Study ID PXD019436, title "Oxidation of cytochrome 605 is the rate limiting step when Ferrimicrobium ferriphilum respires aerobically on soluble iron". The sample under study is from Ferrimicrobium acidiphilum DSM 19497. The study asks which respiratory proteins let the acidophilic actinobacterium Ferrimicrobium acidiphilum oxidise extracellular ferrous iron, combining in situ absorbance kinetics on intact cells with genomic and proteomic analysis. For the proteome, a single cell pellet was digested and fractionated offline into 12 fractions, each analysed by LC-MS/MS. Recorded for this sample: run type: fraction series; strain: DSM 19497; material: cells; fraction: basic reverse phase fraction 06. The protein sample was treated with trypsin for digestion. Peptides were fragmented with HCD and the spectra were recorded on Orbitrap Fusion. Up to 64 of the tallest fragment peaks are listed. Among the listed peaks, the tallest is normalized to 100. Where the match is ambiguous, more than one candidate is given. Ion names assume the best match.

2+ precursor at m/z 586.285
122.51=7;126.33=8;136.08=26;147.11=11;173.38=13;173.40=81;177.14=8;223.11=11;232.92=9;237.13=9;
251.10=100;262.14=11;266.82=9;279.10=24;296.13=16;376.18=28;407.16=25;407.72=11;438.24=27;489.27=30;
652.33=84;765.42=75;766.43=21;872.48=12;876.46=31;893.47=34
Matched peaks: y1 +K at 147.11; y2 +D at 262.14; y3 +N at 376.18; y4 +L at 489.27; y5 +Y at 652.33; y6 +I at 765.42; y7 +Q at 893.47; b2 +DY at 279.10; b3 +Q at 407.16; y7-NH3 at 876.46; y7-H2O(2+) at 438.24; a2 at 251.10; immonium Y at 136.08
Likeliest peptide: DYQIYLNDK (0.99)
Modifications: none | Molecular formula: C53H78N12O18 | Intensity explained: 70% | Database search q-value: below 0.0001 | Peptide ends: one end was not made by the enzyme | Order not fixed by the main ion series: D1-Y2